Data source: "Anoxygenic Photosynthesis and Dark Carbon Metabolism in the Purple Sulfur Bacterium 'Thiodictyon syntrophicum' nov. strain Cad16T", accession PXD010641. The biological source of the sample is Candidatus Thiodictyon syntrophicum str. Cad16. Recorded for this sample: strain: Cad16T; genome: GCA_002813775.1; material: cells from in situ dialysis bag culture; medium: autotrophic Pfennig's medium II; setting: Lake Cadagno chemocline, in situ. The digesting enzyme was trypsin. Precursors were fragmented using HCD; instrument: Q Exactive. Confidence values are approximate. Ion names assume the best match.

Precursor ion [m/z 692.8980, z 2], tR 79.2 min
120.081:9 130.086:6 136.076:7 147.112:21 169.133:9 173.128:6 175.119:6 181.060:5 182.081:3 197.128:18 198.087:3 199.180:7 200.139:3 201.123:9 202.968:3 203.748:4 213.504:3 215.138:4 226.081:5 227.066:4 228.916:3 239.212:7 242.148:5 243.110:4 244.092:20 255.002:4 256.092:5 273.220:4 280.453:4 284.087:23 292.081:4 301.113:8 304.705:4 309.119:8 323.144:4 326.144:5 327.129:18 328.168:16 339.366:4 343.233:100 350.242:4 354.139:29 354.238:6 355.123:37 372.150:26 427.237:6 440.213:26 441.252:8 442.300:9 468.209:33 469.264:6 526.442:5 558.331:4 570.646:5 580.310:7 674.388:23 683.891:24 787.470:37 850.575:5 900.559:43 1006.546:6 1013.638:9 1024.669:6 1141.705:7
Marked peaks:
  147.112 y_1 +K
  343.233 y_3 +PV
  442.300 y_4 +V
  674.388 y_6 +MT
  787.470 y_7 +L
  900.559 y_8 +L
  1013.638 y_9 +I
  1141.705 y_11 +GA
  244.092 b_2 +QD
  301.113 b_3 +G
  372.150 b_4 +A
  130.086 y_1-NH3
  226.081 b_2-H2O
  227.066 b_2-NH3
  284.087 b_3-NH3
  354.139 b_4-H2O
  355.123 b_4-NH3
  468.209 b_5-NH3
  580.310 b_6-H2O
  683.891 precursor-H2O²⁺
  169.133 internal-VP-CO
  173.128 internal-TV-CO
  197.128 internal-VP
  201.123 internal-TV
  242.148 internal-GAI
ID: QDGAILLMTVPVK
Estimated confidence: 99%
Also possible: none
Mods: none; Mass error: +1.4 ppm; Matched intensity: 68%; Bonds covered: 9 of 12; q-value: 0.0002; From protein: Uncharacterized protein (THSYN_15405, A0A2K8U9B9); Location: 1092-1104; Protein's organism: Candidatus Thiodictyon; Order taken from the database: Q1-D2, M8-T9, P11-V12